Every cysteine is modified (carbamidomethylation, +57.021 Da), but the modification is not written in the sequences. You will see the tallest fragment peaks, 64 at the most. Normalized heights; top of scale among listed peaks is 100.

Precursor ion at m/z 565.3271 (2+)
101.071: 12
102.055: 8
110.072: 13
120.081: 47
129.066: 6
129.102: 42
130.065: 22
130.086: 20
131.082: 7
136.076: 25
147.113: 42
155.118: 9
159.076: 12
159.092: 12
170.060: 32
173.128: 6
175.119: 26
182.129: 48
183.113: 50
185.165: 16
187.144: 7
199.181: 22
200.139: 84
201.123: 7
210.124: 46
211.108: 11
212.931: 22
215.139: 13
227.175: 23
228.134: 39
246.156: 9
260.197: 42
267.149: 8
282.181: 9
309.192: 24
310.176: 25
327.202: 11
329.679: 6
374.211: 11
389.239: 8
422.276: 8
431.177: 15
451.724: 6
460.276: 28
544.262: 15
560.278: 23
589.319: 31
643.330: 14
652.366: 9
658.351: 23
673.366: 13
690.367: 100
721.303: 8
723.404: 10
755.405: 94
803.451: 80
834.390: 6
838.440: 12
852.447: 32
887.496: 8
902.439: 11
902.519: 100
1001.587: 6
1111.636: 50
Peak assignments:
101.07	a1
102.06	Imm-E
129.10	y1-H2O
130.09	y1-NH3
147.11	y1
187.14	int. LT-CO
200.14	a2
210.12	b2-H2O
211.11	b2-NH3
215.14	int. LT
228.13	b2
260.20	y2
309.19	b3-H2O
310.18	b3-NH3
327.20	b3
389.24	y3
422.28	b4-H2O
431.18	int. TEAE
460.28	y4
589.32	y5
652.37	b6-H2O
690.37	y6
723.40	b7-H2O
803.45	y7
852.45	b8-H2O
902.52	y8
1001.59	y9
Peptide call: QVVLTEAEIK
Match confidence: very strong
PTMs: none | Chemical formula: C50H88N12O17 | Theoretical neutral mass: 1128.6390 Da | Mass error: +0.5 ppm | Intensity explained: 54%

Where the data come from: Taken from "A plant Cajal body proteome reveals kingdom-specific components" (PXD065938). The sample derives from Nicotiana benthamiana. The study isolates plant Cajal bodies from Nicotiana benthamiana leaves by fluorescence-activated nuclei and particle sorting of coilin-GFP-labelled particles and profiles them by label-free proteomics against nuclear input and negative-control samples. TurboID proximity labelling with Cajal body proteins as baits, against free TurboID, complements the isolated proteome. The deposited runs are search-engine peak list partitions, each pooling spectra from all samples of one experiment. Recorded for this sample: material: leaf; extract: streptavidin-enriched biotinylated proteins; treatment: biotin labelling; method: Q Exactive HF, top7; pooled peak list. Proteins were subjected to digestion with trypsin. Multiply charged fragments may be listed at their singly charged m/z, since the data were charge-deconvoluted.